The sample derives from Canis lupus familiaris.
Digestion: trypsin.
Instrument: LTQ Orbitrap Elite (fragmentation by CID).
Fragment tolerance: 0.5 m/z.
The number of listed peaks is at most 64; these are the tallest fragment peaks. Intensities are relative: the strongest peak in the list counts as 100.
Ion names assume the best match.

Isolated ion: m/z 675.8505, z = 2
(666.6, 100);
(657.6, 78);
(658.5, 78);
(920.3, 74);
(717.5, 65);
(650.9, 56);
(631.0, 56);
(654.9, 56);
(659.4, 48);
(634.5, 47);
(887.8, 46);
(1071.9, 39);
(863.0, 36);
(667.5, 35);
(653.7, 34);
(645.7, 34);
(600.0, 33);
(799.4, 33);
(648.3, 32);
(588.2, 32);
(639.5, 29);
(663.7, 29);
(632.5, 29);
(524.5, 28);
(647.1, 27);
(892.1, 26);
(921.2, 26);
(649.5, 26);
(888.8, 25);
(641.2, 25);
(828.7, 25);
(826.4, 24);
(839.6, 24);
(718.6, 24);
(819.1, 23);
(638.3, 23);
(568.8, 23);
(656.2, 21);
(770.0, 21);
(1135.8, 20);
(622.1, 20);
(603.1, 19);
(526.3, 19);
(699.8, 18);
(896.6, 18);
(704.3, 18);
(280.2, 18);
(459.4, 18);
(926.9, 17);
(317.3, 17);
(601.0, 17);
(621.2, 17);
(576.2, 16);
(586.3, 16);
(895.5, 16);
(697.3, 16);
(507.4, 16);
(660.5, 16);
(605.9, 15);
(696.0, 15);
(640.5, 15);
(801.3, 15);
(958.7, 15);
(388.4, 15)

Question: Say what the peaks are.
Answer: 388.4 (y3), 459.4 (y4), 588.2 (y5), 717.5 (y6), 887.8 (y8), 958.7 (y9), 1071.9 (y10), 280.2 (b2), 634.5 (b6), 666.6 (precursor-H2O 2+), 718.6 (y6 13C), 888.8 (y8 13C)

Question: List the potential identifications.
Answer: C[+47.9847]KLAGLEEALQK (0.90)

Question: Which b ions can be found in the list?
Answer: b2 and b6.